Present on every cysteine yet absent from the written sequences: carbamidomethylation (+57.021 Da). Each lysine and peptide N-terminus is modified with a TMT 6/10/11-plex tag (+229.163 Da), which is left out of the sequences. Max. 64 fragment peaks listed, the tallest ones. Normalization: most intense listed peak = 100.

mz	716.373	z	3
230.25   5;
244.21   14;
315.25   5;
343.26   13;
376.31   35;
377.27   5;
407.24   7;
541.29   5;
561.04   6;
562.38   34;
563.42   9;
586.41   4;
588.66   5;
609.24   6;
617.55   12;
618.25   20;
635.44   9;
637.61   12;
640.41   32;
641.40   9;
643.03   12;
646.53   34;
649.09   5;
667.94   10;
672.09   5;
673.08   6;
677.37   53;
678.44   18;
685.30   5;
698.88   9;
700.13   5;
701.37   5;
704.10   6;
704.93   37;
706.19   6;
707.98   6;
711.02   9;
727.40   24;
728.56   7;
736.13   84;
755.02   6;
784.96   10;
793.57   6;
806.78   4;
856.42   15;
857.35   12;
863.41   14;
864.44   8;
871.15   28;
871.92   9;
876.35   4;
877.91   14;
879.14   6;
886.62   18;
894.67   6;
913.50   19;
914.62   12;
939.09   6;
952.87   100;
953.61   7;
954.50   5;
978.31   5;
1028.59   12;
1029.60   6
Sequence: LPTVSEGPCNWDWK
ID confidence: 99%
Modifications: only the fixed ones | Molecular formula: C92[13C]8H149N21[15N]2O27S | Calculated monoisotopic mass: 2146.0923 Da | Share of listed intensity explained: 54% | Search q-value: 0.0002 | Protein: E3 ubiquitin-protein ligase HERC2 (PAPYR_6903, A0ABQ8UH86) | Location: 2088-2101
Ions assigned:
| m/z | ion |
|---|---|
| 376.31 | y1 |
| 562.38 | y2 |
| 677.37 | y3 |
| 863.41 | y4 |
| 618.25 | y7++ |
| 646.53 | y8++ |
| 711.02 | y9++ |
| 343.26 | b1 |
| 541.29 | b3 |
| 640.41 | b4 |
| 727.40 | b5 |
| 856.42 | b6 |
| 913.50 | b7 |
| 643.03 | b10++ |
| 736.13 | b11++ |
| 793.57 | b12++ |
| 886.62 | b13++ |
| 315.25 | a1 |
| 377.27 | y1 13C |
| 563.42 | y2 13C |
| 641.40 | b4 13C |
| 678.44 | y3 13C |
| 728.56 | b5 13C |
| 864.44 | y4 13C |
| 914.62 | b7 13C |

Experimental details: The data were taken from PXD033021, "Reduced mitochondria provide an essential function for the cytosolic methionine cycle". The sample comes from Paratrimastix pyriformis. Recorded for this sample: material: cells; tmt channels: differential centrifugation subcellular fractions (LOPIT). The proteins had been digested by trypsin. Data were collected with CID fragmentation on Orbitrap Fusion. Fragment m/z values are accurate only to about 0.5.